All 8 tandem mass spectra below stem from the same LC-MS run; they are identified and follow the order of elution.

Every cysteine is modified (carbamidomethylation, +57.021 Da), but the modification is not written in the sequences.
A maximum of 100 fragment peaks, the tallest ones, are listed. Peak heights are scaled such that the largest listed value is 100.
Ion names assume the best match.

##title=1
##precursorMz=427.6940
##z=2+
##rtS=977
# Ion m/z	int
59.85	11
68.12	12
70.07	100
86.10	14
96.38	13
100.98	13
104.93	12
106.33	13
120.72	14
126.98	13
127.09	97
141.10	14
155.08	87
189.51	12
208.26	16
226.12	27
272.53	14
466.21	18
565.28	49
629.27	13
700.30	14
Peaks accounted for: y4 466.21, y5 +Y 629.27, y6 +A 700.30, b2 +GP 155.08, b3 +A 226.12, y5-CH4SO 565.28, a2 127.09, imm P 70.07
Hits:
* GPAYGM[+15.9949]SR	0.90
Modified residues: oxidation on M6
Calculated mass: 853.3752 Da
Matched intensity: 70%
Measured neutral mass: 853.373 Da

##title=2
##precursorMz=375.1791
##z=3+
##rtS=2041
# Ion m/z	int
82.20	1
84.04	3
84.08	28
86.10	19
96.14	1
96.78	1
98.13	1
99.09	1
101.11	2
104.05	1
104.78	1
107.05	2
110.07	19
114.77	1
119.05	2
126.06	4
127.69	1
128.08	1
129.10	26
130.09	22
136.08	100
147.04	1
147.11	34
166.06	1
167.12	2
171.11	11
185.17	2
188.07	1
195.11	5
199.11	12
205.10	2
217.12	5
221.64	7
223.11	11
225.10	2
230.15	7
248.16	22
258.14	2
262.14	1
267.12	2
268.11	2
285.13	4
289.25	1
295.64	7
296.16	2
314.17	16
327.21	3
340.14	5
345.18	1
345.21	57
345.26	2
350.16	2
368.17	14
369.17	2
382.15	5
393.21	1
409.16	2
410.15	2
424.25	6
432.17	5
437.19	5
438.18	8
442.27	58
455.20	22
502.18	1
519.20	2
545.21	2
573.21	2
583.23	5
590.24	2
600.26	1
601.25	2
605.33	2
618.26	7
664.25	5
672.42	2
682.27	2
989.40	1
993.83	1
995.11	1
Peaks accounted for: y1 +K 147.11, y2 +T 248.16, y3 +P 345.21, y4 +P 442.27, y4^2+ 221.64, y5 +Y 605.33, b3 +M[+15.9949]FH 432.17, b4 +S 519.20, b5 +Y 682.27, y1-H2O 129.10, y1-NH3 130.09, y2-H2O 230.15, y3-H2O 327.21, y4-H2O 424.25, b3-CH4SO 368.17, b4-CH4SO 455.20, b5-CH4SO 618.26, b5-H2O 664.25, a2 267.12, PP-CO internal 167.12, PT-CO internal 171.11, PP internal 195.11, PT internal 199.11, HS internal 225.10, FH internal 285.13, PPT internal 296.16, imm K-NH3 84.08, imm K 101.11, imm M 104.05, imm H 110.07, imm Y 136.08
Hits:
* M[+15.9949]FHSYPPTK	0.99
Modified residues: oxidation on M1
Calculated mass: 1122.5168 Da
Matched intensity: 77%
Measured neutral mass: 1122.515 Da

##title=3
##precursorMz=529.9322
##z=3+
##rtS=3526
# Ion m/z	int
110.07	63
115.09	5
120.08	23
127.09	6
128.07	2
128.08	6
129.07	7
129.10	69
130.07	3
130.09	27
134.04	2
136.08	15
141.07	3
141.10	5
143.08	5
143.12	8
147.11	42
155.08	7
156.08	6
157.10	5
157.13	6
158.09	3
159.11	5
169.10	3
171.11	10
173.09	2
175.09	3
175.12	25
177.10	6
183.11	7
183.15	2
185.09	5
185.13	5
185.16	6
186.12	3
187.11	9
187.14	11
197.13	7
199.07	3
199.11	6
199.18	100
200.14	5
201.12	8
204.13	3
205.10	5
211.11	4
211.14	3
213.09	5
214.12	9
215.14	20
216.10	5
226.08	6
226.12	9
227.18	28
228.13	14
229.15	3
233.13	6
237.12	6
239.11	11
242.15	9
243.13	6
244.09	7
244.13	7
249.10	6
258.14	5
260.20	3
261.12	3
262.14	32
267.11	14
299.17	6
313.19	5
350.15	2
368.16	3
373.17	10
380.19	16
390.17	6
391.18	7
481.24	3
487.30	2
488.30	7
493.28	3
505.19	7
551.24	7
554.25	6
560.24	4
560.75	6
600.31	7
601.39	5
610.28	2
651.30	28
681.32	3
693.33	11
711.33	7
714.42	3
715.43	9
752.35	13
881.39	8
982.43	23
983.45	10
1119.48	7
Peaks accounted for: y1 +K 147.11, y2 +D 262.14, y3 +E 391.18, y4 +Y 554.25, y5 +P 651.30, y6 +T 752.35, y7 +E 881.39, y8 +T 982.43, y9 +H 1119.48, y11^2+ +LE 681.32, b2 +LL 227.18, y1-H2O 129.10, y1-NH3 130.09, y2-H2O 244.13, y3-H2O 373.17, y9-H2O^2+ 551.24, a2 199.18, TP-CO internal 171.11, TP internal 199.11, LE-CO internal 215.14, PY-CO internal 233.13, HT internal 239.11, LE internal 243.13, EH-H2O internal 249.10, PY internal 261.12, EH internal 267.11, EHT-H2O internal 350.15, EHT internal 368.16, LEH internal 380.19, PYE internal 390.17, LEHT internal 481.24, PYED internal 505.19, imm H 110.07, imm Y 136.08
Hits:
* LLLEHTETPYEDK	0.99
Modified residues: none
Calculated mass: 1586.7828 Da
Matched intensity: 61%
Measured neutral mass: 1586.775 Da

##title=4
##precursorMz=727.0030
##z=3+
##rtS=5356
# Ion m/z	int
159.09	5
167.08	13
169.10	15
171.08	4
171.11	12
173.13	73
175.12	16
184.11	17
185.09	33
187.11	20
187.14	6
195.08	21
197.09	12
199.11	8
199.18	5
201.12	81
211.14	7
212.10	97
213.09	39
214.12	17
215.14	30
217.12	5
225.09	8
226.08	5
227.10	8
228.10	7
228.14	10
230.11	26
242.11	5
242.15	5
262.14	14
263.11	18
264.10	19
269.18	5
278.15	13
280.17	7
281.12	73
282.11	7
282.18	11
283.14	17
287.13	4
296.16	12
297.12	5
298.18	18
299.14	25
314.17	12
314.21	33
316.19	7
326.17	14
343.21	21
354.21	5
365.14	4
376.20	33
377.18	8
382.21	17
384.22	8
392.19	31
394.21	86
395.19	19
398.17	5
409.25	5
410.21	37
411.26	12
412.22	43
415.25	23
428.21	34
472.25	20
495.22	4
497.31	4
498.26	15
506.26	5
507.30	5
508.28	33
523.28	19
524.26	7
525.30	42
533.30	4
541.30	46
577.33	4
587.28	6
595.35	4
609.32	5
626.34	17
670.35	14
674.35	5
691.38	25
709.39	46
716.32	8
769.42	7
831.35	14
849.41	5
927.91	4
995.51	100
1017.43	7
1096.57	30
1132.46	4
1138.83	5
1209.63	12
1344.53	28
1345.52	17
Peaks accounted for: y1 +R 175.12, y3 +PA 343.21, y4 +E 472.25, y5 +D 587.28, y6 +E 716.32, y7 +D 831.35, y8 +W 1017.43, y9 +D 1132.46, y11 +PD 1344.53, b2 +IP 211.14, b3 +D 326.17, a3 298.18, imm W 159.09
Hits:
* IPDPNAVKPDDWDEDEPAR	0.90
Modified residues: none
Calculated mass: 2177.9865 Da
Matched intensity: 9%
Measured neutral mass: 2177.987 Da

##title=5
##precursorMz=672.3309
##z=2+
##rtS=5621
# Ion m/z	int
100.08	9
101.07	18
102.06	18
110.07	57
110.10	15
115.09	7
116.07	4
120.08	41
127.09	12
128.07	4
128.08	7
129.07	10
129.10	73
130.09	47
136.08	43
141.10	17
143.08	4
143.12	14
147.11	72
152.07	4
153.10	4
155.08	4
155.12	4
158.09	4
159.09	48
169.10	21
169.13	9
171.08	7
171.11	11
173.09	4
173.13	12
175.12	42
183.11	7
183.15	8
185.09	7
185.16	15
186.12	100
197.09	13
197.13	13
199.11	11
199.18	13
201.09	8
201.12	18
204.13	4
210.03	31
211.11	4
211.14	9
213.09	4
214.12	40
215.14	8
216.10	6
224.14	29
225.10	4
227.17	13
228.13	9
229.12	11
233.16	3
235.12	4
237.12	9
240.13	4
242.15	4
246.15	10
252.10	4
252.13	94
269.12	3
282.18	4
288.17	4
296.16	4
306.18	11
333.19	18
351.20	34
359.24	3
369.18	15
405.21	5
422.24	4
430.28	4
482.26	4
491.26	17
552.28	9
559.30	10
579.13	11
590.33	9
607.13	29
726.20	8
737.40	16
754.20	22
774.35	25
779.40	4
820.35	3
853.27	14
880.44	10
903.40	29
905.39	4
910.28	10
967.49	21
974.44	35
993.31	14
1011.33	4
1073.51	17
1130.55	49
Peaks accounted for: y1 +R 175.12, y3 +TE 405.21, y4 +F 552.28, y6 +NL 779.40, y7 +T 880.44, y8 +S 967.49, y9 +Y 1130.55, b2 +NV 214.12, y1-NH3 158.09, b2-NH3 197.09, a2 186.12, imm E 102.06, imm F 120.08, imm Y 136.08
Hits:
* NVYSTNLFTER	0.99
Modified residues: none
Calculated mass: 1342.6517 Da
Matched intensity: 24%
Measured neutral mass: 1342.647 Da

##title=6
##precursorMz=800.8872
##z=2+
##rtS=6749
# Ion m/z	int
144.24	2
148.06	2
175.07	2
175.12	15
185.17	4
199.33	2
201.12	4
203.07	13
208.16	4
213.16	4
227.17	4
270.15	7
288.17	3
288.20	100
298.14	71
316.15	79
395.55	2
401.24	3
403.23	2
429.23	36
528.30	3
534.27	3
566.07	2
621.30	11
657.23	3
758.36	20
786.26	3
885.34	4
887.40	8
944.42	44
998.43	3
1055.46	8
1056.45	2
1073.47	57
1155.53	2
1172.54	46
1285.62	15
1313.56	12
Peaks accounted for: y1 +R 175.12, y2 +L 288.20, y3 +D 403.23, y4 +M 534.27, y5 +S 621.30, y6 +H 758.36, y7 +E 887.40, y8 +G 944.42, y9 +E 1073.47, y10 +V 1172.54, y11 +L 1285.62, b2 +DS 203.07, b3 +L 316.15, b4 +L 429.23, b5 +V 528.30, b12 1313.56, y9-H2O 1055.46, y9-NH3 1056.45, b3-H2O 298.14, a2 175.07, a4 401.24, LV-CO internal 185.17, SL internal 201.12, LV internal 213.16, LL internal 227.17
Hits:
* DSLLVEGEHSMDLR	0.99
Modified residues: none
Calculated mass: 1599.7563 Da
Matched intensity: 93%
Measured neutral mass: 1599.760 Da

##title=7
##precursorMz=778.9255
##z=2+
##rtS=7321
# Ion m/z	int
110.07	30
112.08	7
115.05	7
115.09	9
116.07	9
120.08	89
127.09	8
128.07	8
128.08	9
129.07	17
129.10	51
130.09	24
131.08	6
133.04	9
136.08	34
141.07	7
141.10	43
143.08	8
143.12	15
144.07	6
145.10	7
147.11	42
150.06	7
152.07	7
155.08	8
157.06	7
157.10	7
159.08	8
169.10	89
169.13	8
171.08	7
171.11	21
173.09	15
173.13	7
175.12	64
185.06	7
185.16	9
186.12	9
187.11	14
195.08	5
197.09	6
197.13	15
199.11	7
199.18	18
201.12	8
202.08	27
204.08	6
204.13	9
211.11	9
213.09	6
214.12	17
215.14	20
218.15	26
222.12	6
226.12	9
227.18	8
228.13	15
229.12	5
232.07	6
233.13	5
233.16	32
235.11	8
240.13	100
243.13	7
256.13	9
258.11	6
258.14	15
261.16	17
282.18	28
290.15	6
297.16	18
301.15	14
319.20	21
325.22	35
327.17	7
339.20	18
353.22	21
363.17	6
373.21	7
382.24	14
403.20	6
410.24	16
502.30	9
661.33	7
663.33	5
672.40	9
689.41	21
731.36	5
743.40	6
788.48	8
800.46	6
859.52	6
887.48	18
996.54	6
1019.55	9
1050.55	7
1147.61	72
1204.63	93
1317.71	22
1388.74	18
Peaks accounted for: y1 +R 175.12, y2 +D 290.15, y4 +LV 502.30, y6 +AV 672.40, y7 +Q 800.46, y8 +S 887.48, y9 +Y 1050.55, y10 +P 1147.61, y11 +G 1204.63, y12 +L 1317.71, y13 +A 1388.74, y14^2+ +P 743.40, b2 +AP 169.10, b3 +A 240.13, b4 +L 353.22, b5 +G 410.24, b3-H2O 222.12, a2 141.10, a4 325.22, a5 382.24, PAL internal 282.18, PALG internal 339.20, imm Y 136.08
Hits:
* APALGPYSQAVLVDR	0.99
Modified residues: none
Calculated mass: 1555.8358 Da
Matched intensity: 43%
Measured neutral mass: 1555.836 Da

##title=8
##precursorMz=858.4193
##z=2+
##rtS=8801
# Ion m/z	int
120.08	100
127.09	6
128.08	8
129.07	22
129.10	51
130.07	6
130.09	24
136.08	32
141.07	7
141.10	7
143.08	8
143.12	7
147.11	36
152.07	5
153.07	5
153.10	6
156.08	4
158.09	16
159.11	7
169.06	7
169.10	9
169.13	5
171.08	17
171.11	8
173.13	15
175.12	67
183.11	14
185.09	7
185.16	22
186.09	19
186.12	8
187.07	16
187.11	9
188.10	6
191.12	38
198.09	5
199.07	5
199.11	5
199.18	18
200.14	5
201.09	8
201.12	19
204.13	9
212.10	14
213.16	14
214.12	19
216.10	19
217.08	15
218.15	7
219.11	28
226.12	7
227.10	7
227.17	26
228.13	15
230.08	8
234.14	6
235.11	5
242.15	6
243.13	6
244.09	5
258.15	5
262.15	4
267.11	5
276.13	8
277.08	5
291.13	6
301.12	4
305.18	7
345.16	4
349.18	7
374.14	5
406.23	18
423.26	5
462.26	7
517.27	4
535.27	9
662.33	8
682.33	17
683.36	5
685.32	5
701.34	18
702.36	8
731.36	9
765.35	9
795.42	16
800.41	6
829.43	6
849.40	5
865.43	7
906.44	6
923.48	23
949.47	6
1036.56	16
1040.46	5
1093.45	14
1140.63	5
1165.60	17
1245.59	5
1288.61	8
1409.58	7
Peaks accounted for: y1 +K 147.11, y2 +A 218.15, y3 +S 305.18, y4 +T 406.23, y5 +E 535.27, y6 +F 682.33, y7 +L 795.42, y8 +Q 923.48, y9 +I 1036.56, y10 +E 1165.60, b2 +FA 219.11, b3 +G 276.13, y1-H2O 129.10, y1-NH3 130.09, y2-H2O 200.14, y2-NH3 201.12, y5-H2O 517.27, y8-NH3 906.44, a2 191.12, precursor-H2O^2+ 849.40, imm F 120.08
Hits:
* FAGQM[+15.9949]EIQLFETSAK	0.99
Modified residues: oxidation on M5
Calculated mass: 1714.8236 Da
Matched intensity: 37%
Measured neutral mass: 1714.824 Da

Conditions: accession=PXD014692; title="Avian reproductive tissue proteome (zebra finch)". Organism of origin: Taeniopygia guttata. Experimental condition: run type: fraction series; extract: RIPA buffer protein extract, SDS-PAGE in-gel tryptic digest. The protease here was trypsin. Precursors were fragmented using HCD; instrument: Q Exactive.